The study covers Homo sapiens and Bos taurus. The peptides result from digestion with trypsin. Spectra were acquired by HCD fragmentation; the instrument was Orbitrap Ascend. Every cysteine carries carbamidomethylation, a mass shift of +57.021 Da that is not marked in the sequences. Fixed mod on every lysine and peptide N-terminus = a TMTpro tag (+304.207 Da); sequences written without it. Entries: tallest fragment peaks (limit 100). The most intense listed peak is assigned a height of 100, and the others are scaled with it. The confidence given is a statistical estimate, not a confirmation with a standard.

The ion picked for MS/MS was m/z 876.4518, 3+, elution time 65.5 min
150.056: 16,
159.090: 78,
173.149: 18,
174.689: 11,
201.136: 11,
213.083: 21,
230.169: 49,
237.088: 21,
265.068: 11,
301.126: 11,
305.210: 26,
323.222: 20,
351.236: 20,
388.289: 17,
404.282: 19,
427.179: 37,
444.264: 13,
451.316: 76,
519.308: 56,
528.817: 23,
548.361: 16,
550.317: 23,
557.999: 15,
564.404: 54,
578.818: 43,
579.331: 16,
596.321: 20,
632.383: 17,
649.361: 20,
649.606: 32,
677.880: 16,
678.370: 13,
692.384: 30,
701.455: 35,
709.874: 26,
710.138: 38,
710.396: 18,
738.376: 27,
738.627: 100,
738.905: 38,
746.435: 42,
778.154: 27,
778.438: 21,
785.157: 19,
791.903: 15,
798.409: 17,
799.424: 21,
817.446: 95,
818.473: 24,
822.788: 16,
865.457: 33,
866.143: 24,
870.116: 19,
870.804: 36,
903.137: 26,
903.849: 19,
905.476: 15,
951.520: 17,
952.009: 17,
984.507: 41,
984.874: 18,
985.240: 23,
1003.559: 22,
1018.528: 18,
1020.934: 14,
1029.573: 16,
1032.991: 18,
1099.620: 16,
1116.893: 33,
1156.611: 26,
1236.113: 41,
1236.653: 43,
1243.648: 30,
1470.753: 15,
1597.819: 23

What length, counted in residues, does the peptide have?
Residue count: 18.

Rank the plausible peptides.
VDIDAPDVDVQGPDWHLK
Match confidence: probable, 90%

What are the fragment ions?
159.090 → imm(W)
351.236 → y3^2+
404.282 → b1
427.179 → int PDVD
451.316 → y1
519.308 → b2
550.317 → y6^2+
564.404 → y2
578.818 → y7^2+
632.383 → b3
692.384 → y9^2+
701.455 → y3
799.424 → y11^2+
818.473 → b5
870.804 → precursor-NH3^3+
905.476 → y13^2+
1099.620 → y6

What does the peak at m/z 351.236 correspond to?
Ion: y3^2+. m/z: 351.236. Corresponds to the last 3 residues (HLK), charge 2+.